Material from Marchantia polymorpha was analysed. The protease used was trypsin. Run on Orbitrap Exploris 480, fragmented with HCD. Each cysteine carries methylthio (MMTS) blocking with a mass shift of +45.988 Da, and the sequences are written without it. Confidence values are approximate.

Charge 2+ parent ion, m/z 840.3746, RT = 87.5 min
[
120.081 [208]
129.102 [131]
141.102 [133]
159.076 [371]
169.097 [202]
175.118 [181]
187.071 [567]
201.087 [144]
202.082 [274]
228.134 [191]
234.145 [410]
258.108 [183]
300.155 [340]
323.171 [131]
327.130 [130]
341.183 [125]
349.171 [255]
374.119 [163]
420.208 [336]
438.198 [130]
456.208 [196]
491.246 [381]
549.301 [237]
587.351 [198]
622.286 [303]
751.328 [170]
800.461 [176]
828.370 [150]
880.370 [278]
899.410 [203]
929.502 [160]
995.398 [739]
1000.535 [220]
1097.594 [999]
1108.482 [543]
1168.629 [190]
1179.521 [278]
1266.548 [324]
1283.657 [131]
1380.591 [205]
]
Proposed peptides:
#1 DALNSAIDEEMAADSK | confident
Elemental formula: C67H110N18O30S | Cleavages seen: 13 of 15 | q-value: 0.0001 | Order not shown by the fragments: D1-A2, S15-K16
Peak assignments: 995.398 y_9, 187.071 b_2, 1108.482 y_10, 234.145 y_2, 491.246 y_5, 159.076 a_2, 300.155 b_3, 420.208 y_4, 1266.548 y_12, 622.286 y_6, 880.370 y_8, 1179.521 y_11, 202.082 internal NS, 349.171 y_3, 1380.591 y_13, 228.134 internal LN, 258.108 internal AAD, 751.328 y_7, 374.119 internal DEE, 129.102 y_1-H2O